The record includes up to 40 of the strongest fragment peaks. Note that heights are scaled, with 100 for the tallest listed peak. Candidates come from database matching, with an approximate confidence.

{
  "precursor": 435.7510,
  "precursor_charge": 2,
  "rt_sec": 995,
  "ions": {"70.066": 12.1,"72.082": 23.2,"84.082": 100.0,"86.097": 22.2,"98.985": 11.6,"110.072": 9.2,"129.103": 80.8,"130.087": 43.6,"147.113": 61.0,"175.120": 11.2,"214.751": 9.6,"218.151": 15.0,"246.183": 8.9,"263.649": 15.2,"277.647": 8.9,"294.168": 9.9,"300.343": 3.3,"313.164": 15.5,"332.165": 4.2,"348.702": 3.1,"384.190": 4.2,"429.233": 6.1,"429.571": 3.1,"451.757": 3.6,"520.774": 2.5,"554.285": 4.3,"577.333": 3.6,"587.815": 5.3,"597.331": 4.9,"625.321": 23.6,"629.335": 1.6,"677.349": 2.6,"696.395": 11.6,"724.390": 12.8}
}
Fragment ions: 147.113 y1, 246.183 y2, 577.333 y5, 294.168 b2, 554.285 b4, 277.647 b4(2+), 625.321 b5, 313.164 b5(2+), 724.390 b6, 129.103 y1-H2O, 130.087 y1-NH3, 597.331 a5, 696.395 a6, 70.066 imm(P), 72.082 imm(V), 84.082 imm(K-NH3), 110.072 imm(H)
Sequence: RHPYAVK
Match confidence: highly likely
Error: +0.3 ppm; Intensity explained: 78%; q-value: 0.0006; Protein: Large ribosomal subunit protein uL4 (PF3D7_0507100, Q8I431); Protein positions: 49-55; Species: Plasmodium falciparum; Precursor neutral mass: 869.487 Da

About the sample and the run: The biological source of the sample is Plasmodium falciparum 3D7. Sample conditions: strain: 3D7. The protease used was trypsin. For these measurements the instrument was Q Exactive HF-X and fragmentation was done by HCD.